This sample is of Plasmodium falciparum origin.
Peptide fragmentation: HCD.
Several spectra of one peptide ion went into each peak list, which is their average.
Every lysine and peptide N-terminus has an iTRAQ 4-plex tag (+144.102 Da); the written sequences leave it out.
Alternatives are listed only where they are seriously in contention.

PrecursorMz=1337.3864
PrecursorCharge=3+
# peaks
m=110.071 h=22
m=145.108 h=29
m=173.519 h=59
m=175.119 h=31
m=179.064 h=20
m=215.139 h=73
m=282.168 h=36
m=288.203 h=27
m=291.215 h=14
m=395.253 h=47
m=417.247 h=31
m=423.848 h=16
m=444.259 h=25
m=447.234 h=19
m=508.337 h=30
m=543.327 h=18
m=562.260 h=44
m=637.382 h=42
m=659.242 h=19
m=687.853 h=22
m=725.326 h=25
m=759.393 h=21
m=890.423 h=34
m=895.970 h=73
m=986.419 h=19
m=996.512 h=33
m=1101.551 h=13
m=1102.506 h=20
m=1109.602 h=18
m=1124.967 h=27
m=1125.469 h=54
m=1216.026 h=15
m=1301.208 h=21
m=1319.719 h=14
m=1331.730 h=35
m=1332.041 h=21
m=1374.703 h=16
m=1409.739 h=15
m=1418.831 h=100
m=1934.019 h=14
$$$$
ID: HLLETEELSNVPFVVLGNKIDKPDAASEDELR
Conf.: 90%
Explained intensity: 39%
Backbone bonds with an ion: 13 of 31
Order not fixed by the main ion series: T5-E7, S9-V11, P12-D21, P23-D24, A25-D29
Interpreted peaks:
ion	m/z
immonium H	110.071
cleaved tag	145.108
y1	175.119
b1	282.168
y2	288.203
b2	395.253
y3	417.247
b3	508.337
b4	637.382
y11(2+)	687.853
y8	890.423
b7	996.512
y10	1102.506
b8	1109.602
y21(2+)	1301.208
y11	1374.703
b11	1409.739